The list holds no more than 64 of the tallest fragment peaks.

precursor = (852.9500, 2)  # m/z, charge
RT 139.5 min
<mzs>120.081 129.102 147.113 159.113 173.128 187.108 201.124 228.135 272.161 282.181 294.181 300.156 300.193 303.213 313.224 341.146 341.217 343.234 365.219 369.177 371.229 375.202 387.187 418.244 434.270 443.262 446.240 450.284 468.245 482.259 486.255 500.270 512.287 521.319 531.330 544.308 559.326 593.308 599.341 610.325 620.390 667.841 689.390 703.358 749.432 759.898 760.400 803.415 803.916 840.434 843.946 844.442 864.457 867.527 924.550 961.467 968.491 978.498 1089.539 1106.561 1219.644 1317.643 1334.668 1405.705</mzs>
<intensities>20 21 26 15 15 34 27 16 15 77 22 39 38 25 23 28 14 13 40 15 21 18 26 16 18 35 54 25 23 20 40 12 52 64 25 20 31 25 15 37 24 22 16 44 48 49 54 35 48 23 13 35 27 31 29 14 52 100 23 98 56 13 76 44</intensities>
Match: VSLADLQNDEVAFRK
Assignment confidence: 99%
Lower-ranked matches: -
PTMs: none | Molecular formula: C74H121N21O25 | Precursor error: +0.7 ppm | Observed mass: 1703.885 Da | Order taken from the database: none
Explained peaks: 120.081 = immonium F, 129.102 = y1-H2O+, 147.113 = y1+, 159.113 = a2+, 173.128 = internal SL-CO, 187.108 = b2+, 201.124 = internal SL, 272.161 = internal SLA, 282.181 = b3-H2O+, 300.156 = internal LAD, 300.193 = b3+, 303.213 = y2+, 343.234 = a4+, 371.229 = b4+, 387.187 = internal SLAD, 450.284 = y3+, 468.245 = b5-H2O+, 486.255 = b5+, 521.319 = y4+, 599.341 = b6+, 610.325 = y10++, 620.390 = y5+, 667.841 = y11++, 703.358 = y12++, 749.432 = y6+, 759.898 = y13++, 760.400 = y13++ 13C, 803.415 = y14++, 803.916 = y14++ 13C, 843.946 = precursor-H2O++, 844.442 = precursor-NH3++, 864.457 = y7+, 961.467 = y8-NH3+, 978.498 = y8+, 1089.539 = y9-NH3+, 1106.561 = y9+, 1219.644 = y10+, 1317.643 = y11-NH3+, 1334.668 = y11+, 1405.705 = y12+

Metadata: Sample origin: Homo sapiens. Sample conditions: method: Q Exactive, LC-MS/MS. The peptide ions were fragmented by HCD.